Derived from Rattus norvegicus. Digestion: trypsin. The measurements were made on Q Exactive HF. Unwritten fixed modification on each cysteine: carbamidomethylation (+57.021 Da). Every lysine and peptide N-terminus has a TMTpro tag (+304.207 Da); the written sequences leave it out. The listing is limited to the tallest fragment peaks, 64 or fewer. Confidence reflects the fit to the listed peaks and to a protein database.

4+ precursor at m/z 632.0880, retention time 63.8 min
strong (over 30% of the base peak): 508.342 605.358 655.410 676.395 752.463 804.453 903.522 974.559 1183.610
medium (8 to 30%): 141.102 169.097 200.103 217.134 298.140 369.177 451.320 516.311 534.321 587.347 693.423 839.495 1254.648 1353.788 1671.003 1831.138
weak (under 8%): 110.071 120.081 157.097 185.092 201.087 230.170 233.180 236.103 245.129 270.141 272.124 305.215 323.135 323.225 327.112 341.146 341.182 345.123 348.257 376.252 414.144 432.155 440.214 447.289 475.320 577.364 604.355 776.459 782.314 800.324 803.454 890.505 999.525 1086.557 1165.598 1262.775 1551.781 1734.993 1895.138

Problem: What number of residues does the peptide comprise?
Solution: Number of residues: 20.

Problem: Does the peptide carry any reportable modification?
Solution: No.

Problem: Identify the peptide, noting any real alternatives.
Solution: AASAAQVAPAEAPSCSPFGK
Certainty: almost certain
Other possibilities: none

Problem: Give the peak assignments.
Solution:
120.081: imm. F
141.102: internal AP-CO
157.097: internal PS-CO
169.097: internal AP
185.092: internal PS
200.103: internal AQ
201.087: internal AE
217.134: internal PF-CO
245.129: internal PF
272.124: internal AEA
298.140: internal PAE
305.215: tag ion
327.112: internal PSC-H2O
345.123: internal PSC
348.257: a1
369.177: internal APAE
376.252: b1
432.155: internal PSCS
447.289: b2
451.320: y1
508.342: y2
516.311: b3-H2O
534.321: b3
577.364: a4
587.347: b4-H2O
605.358: b4
655.410: y3
676.395: b5
752.463: y4
776.459: a6
804.453: b6
839.495: y5
903.522: b7
974.559: b8
999.525: y6
1086.557: y7
1165.598: y8-H2O
1183.610: y8
1254.648: y9
1551.781: y12

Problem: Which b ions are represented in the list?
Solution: b1, b2, b3, b4, b5, b6, b7 and b8.

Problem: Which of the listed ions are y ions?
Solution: y1, y2, y3, y4, y5, y6, y7, y8, y9 and y12.

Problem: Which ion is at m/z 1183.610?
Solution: Peak at m/z 1183.610, assigned y8: the last 8 residues (PSCSPFGK), charge 1+.

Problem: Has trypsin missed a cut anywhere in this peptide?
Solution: It has none.